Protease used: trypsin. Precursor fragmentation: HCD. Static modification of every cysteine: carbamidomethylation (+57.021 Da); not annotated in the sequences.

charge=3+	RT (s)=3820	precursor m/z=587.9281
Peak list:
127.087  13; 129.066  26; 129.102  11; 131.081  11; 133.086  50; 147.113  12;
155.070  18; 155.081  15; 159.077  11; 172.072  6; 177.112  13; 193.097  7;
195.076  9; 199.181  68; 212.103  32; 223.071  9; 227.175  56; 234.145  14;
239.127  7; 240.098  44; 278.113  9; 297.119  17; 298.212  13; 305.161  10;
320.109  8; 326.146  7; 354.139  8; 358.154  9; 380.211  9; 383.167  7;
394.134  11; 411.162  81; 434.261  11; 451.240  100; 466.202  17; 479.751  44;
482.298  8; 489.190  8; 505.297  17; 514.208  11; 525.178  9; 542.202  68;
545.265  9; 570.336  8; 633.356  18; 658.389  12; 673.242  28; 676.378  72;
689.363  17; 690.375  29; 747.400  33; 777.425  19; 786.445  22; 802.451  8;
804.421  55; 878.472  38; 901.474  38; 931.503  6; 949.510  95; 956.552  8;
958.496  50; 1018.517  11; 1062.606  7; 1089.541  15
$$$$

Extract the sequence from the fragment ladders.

The precursor ion (m/z 587.9281, charge 3+) has a neutral mass of 1760.762 Da.

y ions in order from the C-terminus, measured from water plus a proton (19.018):
y1 147.113: +128.095 = K
y2 234.145: +87.032 = S
y4 434.261: +200.116 = a gap that may be L/I + S, or T + V (this step gives no order)
y5 505.297: +71.036 = A
y? 633.356: +128.059 = a gap that may be Q, or A + G (this step gives no order)
y? 690.375: +57.019 = G
y? 747.400: +57.025 = G
y? 804.421: +57.021 = G
y? 901.474: +97.053 = P
y? 958.496: +57.022 = G
y? 1089.541: +131.045 = M
Going from the last y ion to the whole peptide (MH+): 672.23 = an open gap

For the b series, read from the N-terminus and start from a proton (1.007):
b? 240.098: +239.091 = an open gap
b? 297.119: +57.021 = G
b? 354.139: +57.020 = G
b? 411.162: +57.023 = G
b? 542.202: +131.040 = M
b? 673.242: +131.040 = M

Reading, N- to C-terminus: (239.091 Da)GGGMMMGPGGG(128.059 Da)A(200.116 Da)SK (unresolved stretches are given as masses).

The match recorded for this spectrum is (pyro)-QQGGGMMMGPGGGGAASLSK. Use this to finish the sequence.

239.091 = (pyro)-QQ (calculated 239.091)
128.059 = GA (calculated 128.059)
200.116 = SL (calculated 200.116)
The whole peptide comes to 1760.764 Da, against 1760.762 measured.

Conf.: very high
Labelled peaks: {"451.24": "y(11)^2", "411.16": "b(5)", "542.20": "b(6)", "804.42": "y(10)", "958.50": "y(12)", "240.10": "b(2)", "479.75": "y(12)^2", "901.47": "y(11)", "747.40": "y(9)", "212.10": "a(2)", "690.38": "y(8)", "673.24": "b(7)", "129.07": "internal GA", "633.36": "y(7)", "505.30": "y(5)", "297.12": "b(3)", "155.08": "internal GP", "1089.54": "y(13)", "234.15": "y(2)", "127.09": "internal GP-CO", "147.11": "y(1)", "159.08": "internal AS", "434.26": "y(4)", "131.08": "internal AS-CO", "129.10": "y(1)-H2O", "394.13": "b(5)-NH3", "514.21": "a(6)", "525.18": "b(6)-NH3", "223.07": "b(2)-NH3", "354.14": "b(4)", "320.11": "internal GMM", "383.17": "a(5)", "326.15": "a(4)", "172.07": "internal GGG"}